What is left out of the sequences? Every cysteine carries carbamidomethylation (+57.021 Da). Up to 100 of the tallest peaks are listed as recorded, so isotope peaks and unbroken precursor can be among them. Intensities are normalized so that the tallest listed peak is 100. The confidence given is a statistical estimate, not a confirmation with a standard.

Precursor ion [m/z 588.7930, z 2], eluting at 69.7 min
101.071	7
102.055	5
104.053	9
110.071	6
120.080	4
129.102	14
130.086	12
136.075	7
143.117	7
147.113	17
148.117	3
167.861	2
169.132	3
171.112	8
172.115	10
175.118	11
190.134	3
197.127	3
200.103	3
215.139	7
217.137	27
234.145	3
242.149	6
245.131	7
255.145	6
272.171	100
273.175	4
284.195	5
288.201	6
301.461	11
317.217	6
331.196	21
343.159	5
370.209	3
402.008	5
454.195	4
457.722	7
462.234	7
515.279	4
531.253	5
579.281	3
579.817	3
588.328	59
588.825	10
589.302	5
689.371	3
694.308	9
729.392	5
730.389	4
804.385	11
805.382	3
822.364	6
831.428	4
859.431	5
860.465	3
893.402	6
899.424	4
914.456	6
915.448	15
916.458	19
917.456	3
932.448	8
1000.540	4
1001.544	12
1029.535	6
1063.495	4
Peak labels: 217.137 a2, 331.196 y3, 147.113 y1, 129.102 y1-H2O, 130.086 y1-NH3, 804.385 y7, 104.053 imm(M), 932.448 y8, 101.071 imm(Q), 245.131 b2, 457.722 y8-H2O(2+), 462.234 y4, 343.159 int. QDV, 689.371 y6, 234.145 y2, 148.117 y1 isotope, 805.382 y7 isotope
Possible peptides:
1. MLQDVQMPSK - almost certain, 99%
Modifications: none
Calculated monoisotopic mass: 1175.5679 Da
Error: +3.0 ppm
Share of listed intensity explained: 27%
Neutral mass: 1175.571 Da
Order not shown by the fragments: M1-L2, V5-Q6

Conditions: The sample derives from Sus scrofa domesticus. The enzyme used for digestion was trypsin. Which instrument and fragmentation? Q Exactive HF and HCD.